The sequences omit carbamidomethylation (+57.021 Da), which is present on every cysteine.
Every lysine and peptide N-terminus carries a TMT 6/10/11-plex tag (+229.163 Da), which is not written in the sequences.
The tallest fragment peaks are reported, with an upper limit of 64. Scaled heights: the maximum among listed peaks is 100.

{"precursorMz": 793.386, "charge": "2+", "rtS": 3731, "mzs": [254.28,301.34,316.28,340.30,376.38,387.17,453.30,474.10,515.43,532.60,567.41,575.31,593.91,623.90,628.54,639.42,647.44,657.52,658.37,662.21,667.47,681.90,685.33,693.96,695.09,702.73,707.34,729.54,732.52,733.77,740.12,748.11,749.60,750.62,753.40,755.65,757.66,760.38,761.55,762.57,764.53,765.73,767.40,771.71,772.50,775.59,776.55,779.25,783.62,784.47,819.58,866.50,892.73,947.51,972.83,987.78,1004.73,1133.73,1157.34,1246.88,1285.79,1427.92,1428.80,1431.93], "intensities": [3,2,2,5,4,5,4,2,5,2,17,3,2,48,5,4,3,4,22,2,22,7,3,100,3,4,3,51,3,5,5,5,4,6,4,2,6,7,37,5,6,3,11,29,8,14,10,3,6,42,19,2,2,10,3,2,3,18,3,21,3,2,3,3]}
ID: ASAM(ox)NVQGELSAY
Match confidence: 99%
Modifications: oxidation on M4; Formula: C64[13C]4H109N16[15N]O24S; Calculated mass: 1584.7657 Da; Cleavages seen: 7 of 12; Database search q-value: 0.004; Protein match: Myomesin-1 (Myom1, Q62234); Specificity: one end was not made by the enzyme; Order not shown by the fragments: S2-N5, S11-Y13
Fragment ions: b1 = 301.34 | y3 = 340.30 | y4 = 453.30 | y6 = 639.42 | y7-H2O = 749.60 | y7 = 767.40 | precursor-H2O++ = 784.47 | b6 = 819.58 | y8 = 866.50 | b7 = 947.51 | b8 = 1004.73 | b9 = 1133.73 | b10 = 1246.88 | y12 = 1285.79

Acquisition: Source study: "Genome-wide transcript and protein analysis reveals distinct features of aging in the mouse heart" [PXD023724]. Source organism: Mus musculus. For digestion, trypsin was used. Recorded with CID fragmentation (instrument: Orbitrap Fusion). MS2 resolution: low (0.5 m/z tolerance).